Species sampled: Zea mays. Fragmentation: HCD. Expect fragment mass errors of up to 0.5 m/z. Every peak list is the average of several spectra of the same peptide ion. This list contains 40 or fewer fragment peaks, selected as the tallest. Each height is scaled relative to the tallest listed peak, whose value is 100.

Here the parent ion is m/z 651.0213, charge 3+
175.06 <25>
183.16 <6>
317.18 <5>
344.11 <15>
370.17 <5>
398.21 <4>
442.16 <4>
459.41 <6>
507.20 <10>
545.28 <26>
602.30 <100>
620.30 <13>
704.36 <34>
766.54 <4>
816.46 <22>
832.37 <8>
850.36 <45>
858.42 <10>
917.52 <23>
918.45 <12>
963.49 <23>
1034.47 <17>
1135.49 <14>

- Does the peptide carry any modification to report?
  No, none to report.

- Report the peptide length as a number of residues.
  It has 18 residues.

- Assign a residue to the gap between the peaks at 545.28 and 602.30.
  That is a gap of 57.02, so it matches glycine (G) (residue mass 57.02).

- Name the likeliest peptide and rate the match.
  KSQYLDDIATLTGGTVIR
Posterior probability: 99%
Lower-ranked matches: none close

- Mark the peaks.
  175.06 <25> y1+
183.16 <6> ?
317.18 <5> ?
344.11 <15> b3+
370.17 <5> y3-NH3+
398.21 <4> ?
442.16 <4> ?
459.41 <6> y9++
507.20 <10> b4+
545.28 <26> y5+
602.30 <100> y6+
620.30 <13> b5+
704.36 <34> b13++
766.54 <4> ?
816.46 <22> y8+
832.37 <8> b7-H2O+ or b16++
850.36 <45> b7+
858.42 <10> ?
917.52 <23> y9+
918.45 <12> y9+ isotope
963.49 <23> b8+
1034.47 <17> b9+
1135.49 <14> b10+

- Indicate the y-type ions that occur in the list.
  y1, y5, y6, y8 and y9.

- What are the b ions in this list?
  b3, b4, b5, b7, b8, b9, b10 and b13.